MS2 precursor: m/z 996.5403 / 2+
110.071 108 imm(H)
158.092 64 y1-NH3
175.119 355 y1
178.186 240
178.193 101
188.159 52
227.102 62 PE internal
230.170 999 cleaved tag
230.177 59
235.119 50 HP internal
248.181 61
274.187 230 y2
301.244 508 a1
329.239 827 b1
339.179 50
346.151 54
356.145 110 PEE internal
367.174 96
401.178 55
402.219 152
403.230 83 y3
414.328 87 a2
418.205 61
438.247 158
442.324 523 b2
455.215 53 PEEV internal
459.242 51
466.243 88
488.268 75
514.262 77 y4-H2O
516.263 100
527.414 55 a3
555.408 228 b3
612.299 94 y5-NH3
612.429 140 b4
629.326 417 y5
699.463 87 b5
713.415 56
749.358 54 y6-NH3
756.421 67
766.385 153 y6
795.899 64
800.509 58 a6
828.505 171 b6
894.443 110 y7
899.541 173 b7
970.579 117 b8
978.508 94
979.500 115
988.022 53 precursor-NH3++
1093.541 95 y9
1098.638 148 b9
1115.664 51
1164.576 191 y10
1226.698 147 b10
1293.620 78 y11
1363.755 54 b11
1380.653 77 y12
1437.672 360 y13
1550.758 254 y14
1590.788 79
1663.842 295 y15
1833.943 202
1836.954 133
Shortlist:
1. (tmt)-VILGSEAAQQHPEEVR	0.99
PTMs: a TMT 6/10/11-plex tag on the N-terminus; Chemical formula: C83[13C]4H143N24[15N]O28; Calculated monoisotopic mass: 1991.0639 Da; Precursor error: +1.1 ppm; Explained intensity: 77%; Species: Homo sapiens

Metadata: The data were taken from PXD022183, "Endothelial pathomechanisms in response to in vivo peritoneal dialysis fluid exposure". Sample origin: Homo sapiens. Proteins were proteolysed with trypsin. Fragment spectra were generated by HCD and measured on Q Exactive.